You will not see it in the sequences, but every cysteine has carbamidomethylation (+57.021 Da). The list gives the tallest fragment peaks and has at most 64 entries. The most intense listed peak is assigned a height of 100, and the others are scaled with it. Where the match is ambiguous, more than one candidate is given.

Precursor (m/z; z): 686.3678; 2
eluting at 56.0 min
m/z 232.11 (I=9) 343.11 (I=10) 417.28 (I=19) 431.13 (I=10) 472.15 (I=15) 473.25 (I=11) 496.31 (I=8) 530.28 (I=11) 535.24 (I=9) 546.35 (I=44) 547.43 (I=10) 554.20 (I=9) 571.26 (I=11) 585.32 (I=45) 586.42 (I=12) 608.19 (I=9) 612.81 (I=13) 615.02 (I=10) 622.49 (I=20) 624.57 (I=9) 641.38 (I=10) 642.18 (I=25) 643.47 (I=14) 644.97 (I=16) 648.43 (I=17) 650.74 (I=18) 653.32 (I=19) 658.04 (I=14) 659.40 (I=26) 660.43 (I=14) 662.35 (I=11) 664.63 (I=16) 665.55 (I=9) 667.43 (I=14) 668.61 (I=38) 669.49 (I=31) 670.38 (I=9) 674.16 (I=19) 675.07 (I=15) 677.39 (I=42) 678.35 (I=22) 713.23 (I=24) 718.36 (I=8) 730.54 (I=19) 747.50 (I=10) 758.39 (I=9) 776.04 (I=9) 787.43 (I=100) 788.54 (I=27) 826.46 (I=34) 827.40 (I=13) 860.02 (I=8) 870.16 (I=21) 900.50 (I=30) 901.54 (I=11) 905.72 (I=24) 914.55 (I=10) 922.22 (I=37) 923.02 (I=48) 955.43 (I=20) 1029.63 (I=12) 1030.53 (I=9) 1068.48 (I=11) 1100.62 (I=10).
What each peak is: 417.28 = y3 +IER | 546.35 = y4 +E | 659.40 = y5 +L | 730.54 = y6 +A | 787.43 = y7 +G | 900.50 = y8 +L | 1029.63 = y9 +E | 1100.62 = y10 +A | 343.11 = b4 | 472.15 = b5 +E | 585.32 = b6 +L | 826.46 = b9 +GAL | 955.43 = b10 +E | 641.38 = y5-H2O | 677.39 = p-H2O++ | 547.43 = y4 13C | 586.42 = b6 13C | 660.43 = y5 13C | 788.54 = y7 13C | 827.40 = b9 13C | 901.54 = y8 13C | 1030.53 = y9 13C
Candidates:
1) AAEAELGALEIER, 0.99
Mods: none
Calculated mass: 1370.7042 Da
Precursor error: +12.3 ppm

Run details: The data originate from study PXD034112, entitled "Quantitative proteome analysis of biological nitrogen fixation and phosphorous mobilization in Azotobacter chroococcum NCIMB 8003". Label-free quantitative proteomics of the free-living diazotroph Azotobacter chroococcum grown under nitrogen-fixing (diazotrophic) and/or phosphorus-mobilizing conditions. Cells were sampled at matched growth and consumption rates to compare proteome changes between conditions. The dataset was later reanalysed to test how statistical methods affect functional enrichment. Cells washed in phosphate buffer, sonicated, proteins precipitated with 2D Clean-Up kit, resuspended in urea buffer; label-free LC-MS/MS on Orbitrap Fusion. Sample conditions: organism: Azotobacter chroococcum; strain: NCIMB 8003; material: cells. Protein cleavage by trypsin. Spectra were acquired by CID fragmentation; the instrument was Orbitrap Fusion. Fragment m/z values are accurate only to about 0.5.